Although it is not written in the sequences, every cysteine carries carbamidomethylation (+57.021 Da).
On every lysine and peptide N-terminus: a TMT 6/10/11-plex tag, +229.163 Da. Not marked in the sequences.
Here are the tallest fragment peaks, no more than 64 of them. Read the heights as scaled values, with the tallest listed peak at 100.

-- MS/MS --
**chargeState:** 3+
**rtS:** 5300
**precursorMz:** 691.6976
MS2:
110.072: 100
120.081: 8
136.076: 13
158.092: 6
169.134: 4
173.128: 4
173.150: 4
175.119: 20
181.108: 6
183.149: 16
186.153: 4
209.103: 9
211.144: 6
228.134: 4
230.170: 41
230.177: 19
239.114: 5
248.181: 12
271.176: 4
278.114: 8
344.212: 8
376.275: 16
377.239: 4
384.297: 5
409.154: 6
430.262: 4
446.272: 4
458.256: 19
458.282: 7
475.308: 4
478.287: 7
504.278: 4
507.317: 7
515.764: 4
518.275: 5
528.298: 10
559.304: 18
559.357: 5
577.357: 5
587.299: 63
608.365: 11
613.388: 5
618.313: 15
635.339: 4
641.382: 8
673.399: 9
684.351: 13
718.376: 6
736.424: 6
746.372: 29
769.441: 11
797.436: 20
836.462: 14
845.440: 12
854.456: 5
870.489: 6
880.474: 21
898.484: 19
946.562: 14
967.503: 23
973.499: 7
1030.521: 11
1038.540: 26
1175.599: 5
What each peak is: y1 +R 175.119 | y4 +ASL 446.272 | y5 +L 559.357 | y6 +N 673.399 | y7 +Y 836.462 | y8 +M 967.503 | y9 +A 1038.540 | y10 +H 1175.599 | b1 +N 344.212 | b2 +N 458.256 | b3 +E 587.299 | b4 +P 684.351 | b5 +L 797.436 | b6 +T 898.484 | b7++ +H 518.275 | y1-NH3 158.092 | y2-NH3 271.176 | b6-H2O 880.474 | a2 430.262 | a3 559.304 | a5 769.441 | a6 870.489 | internal-HA-CO 181.108 | internal-PL-CO 183.149 | internal-HA 209.103 | internal-PL 211.144 | internal-NL 228.134 | internal-TH 239.114 | internal-YN 278.114 | internal-MYN 409.154 | imm(H) 110.072 | imm(Y) 136.076 | tag ion 230.170
Best hit: NNEPLTHAMYNLASLR 0.99
Modified residues: only the fixed ones; Explained intensity: 67%; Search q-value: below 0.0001; Protein's organism: Homo sapiens; Measured neutral mass: 2072.071 Da

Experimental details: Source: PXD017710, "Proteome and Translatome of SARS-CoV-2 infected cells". The origin of the sample is Homo sapiens. Sample conditions: run type: fraction series; material: cells; fraction: 6. Proteins were digested with trypsin. Acquired on Q Exactive HF with HCD.